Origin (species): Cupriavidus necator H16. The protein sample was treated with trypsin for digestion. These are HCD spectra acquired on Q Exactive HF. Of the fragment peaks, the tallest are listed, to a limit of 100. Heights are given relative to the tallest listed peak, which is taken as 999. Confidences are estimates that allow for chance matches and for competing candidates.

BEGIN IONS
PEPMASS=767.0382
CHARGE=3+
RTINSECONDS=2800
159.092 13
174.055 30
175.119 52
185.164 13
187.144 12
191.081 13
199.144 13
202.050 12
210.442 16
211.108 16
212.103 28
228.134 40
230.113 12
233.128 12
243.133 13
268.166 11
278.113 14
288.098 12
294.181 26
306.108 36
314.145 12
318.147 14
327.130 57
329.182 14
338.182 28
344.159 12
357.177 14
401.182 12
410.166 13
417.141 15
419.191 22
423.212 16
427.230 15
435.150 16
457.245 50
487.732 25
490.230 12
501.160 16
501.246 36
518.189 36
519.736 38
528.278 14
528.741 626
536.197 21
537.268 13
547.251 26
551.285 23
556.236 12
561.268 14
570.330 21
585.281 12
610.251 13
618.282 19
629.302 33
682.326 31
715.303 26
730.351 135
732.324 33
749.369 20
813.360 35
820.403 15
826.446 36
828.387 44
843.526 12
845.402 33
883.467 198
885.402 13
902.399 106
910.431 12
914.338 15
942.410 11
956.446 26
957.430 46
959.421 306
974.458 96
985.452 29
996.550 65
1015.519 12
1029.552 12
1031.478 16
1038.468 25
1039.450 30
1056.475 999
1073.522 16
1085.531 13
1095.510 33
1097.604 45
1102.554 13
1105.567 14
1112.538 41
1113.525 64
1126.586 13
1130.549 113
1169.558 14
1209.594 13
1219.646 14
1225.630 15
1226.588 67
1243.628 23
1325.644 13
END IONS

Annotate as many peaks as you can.
y1 = 175.119, y2 = 338.182, y3 = 501.246, y4 = 629.302, y5 = 730.351, y7 = 902.399, y8 = 959.421, y9 = 1056.475, y9++ = 528.741, y10 = 1169.558, y10++ = 585.281, y11 = 1226.588, y12 = 1325.644, b3 = 318.147, b4 = 419.191, b5 = 547.251, b6 = 618.282, b7 = 732.324, b9 = 974.458, b10 = 1073.522, b11 = 1130.549, b12 = 1243.628, y9-H2O = 1038.468, y9-NH3 = 1039.450, y9-H2O++ = 519.736, b4-H2O = 401.182, b7-NH3 = 715.303, b8-NH3 = 828.387, b9-H2O = 956.446, b9-NH3 = 957.430, b11-H2O = 1112.538, b11-NH3 = 1113.525, b12-H2O = 1225.630, a11 = 1102.554, PGG internal = 212.103, NL internal = 228.134, TQ internal = 230.113, LE internal = 243.133, GLP internal = 268.166, QAN internal = 314.145, PGGD internal = 327.130, NLE internal = 357.177, QANL internal = 427.230, PYTQ internal = 490.230, TQYY internal = 556.236, PYTQA internal = 561.268

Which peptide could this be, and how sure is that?
GPYTQANLEVGLPGGDTQYYR
Assignment confidence: secure, 99%
Lower-ranked matches: nothing close

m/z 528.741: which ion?
m/z 528.741 represents y9++, namely the last 9 residues (PGGDTQYYR), charge 2+.